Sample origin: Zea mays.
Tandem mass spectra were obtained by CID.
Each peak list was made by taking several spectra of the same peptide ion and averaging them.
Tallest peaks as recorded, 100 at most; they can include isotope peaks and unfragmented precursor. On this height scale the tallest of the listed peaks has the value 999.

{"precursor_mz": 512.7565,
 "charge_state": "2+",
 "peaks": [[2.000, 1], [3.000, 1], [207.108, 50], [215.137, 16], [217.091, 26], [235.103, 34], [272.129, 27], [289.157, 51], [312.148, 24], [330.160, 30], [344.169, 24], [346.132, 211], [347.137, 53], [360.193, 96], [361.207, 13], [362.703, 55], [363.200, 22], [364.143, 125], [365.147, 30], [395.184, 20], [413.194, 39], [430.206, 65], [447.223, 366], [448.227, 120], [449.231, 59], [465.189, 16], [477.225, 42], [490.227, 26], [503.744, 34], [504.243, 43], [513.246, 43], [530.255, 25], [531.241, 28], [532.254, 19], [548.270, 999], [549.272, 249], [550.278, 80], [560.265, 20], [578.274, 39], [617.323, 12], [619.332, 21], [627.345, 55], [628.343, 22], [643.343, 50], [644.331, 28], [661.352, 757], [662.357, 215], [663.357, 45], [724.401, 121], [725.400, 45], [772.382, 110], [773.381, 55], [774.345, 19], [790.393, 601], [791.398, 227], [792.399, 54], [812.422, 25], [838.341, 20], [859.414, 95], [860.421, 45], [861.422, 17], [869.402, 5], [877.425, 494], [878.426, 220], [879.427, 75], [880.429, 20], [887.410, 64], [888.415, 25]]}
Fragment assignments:
y3 +GGR: 289.157
y4 +A: 360.193
y5 +S: 447.223
y6 +T: 548.270
y7 +L: 661.352
y8 +E: 790.393
y9 +S: 877.425
b2 +FS: 235.103
b3 +E: 364.143
b4 +L: 477.225
b5 +T: 578.274
y3-NH3: 272.129
y6-H2O: 530.255
y6-NH3: 531.241
y7-H2O: 643.343
y7-NH3: 644.331
y8-H2O: 772.382
y9-H2O: 859.414
b2-H2O: 217.091
b3-H2O: 346.132
b5-H2O: 560.265
a2: 207.108
a4: 449.231
a5: 550.278
p-H2O++: 503.744
int. LT: 215.137
int. SEL-H2O: 312.148
int. SEL: 330.160
b3-H2O isotope: 347.137
b3 isotope: 365.147
y5 isotope: 448.227
p-H2O++ isotope: 504.243
y6-NH3 isotope: 532.254
y6 isotope: 549.272
y7 isotope: 662.357
y7 2nd isotope: 663.357
y8-H2O isotope: 773.381
y8 isotope: 791.398
y8 2nd isotope: 792.399
y9-H2O isotope: 860.421
y9-H2O 2nd isotope: 861.422
y9 isotope: 878.426
y9 2nd isotope: 879.427
y9 3rd isotope: 880.429
Candidate: FSELTSAGGR
Reliability: near certain
Molecular formula: C43H69N13O16 | Monoisotopic mass: 1023.4985 Da | Explained intensity: 89%